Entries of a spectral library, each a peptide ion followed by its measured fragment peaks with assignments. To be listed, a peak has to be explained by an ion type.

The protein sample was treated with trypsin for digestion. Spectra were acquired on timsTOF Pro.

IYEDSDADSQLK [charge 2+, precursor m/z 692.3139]
249.155 253 a2
475.283 87 y4
590.310 208 y5
661.349 137 y6
776.378 198 y7
863.407 479 y8
978.432 574 y9
1089.459 191 y10-H2O
1107.476 999 y10
1270.541 573 y11
Posterior probability: 0.99

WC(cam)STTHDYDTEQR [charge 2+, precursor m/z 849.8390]
347.116 14 b2
533.259 13 y4
582.743 11 y9²⁺
676.783 33 y11²⁺
811.357 21 y6
841.327 43 p-NH3²⁺
926.384 31 y7
1512.595 80 y12
1698.675 999 p
Posterior probability: 0.99